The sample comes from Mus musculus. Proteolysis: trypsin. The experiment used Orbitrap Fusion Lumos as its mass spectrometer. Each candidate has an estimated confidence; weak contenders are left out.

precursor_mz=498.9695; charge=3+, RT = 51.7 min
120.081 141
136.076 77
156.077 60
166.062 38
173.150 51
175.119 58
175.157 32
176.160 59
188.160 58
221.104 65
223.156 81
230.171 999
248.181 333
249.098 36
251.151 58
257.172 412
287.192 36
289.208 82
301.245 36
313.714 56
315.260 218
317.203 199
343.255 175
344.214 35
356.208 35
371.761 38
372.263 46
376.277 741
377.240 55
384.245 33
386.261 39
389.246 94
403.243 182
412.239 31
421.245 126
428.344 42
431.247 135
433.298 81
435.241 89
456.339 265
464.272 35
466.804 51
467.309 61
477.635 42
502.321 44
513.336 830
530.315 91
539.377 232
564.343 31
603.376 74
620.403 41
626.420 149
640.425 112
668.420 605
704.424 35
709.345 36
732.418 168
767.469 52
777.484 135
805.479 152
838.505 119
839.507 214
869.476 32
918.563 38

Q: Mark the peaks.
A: 376.28 -> y1 | 513.34 -> y2 | 257.17 -> y2^2+ | 626.42 -> y3 | 313.71 -> y3^2+ | 343.26 -> b1 | 456.34 -> b2 | 603.38 -> b3 | 732.42 -> b4 | 869.48 -> b5 | 435.24 -> b5^2+ | 539.38 -> b3-64 | 668.42 -> b4-64 | 805.48 -> b5-64 | 918.56 -> b6-64 | 315.26 -> a1 | 428.34 -> a2 | 704.42 -> a4 | 477.64 -> p-64^3+ | 230.17 -> intact tag

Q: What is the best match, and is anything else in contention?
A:
1) (tmt)-ILM(ox)EHIHK(tmt)	0.99

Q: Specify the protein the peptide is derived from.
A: Large ribosomal subunit protein eL19 (Rpl19, P84099), residues 137 to 144.

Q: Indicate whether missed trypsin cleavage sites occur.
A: No missed cleavages.

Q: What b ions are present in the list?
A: b1, b2, b3, b4 and b5.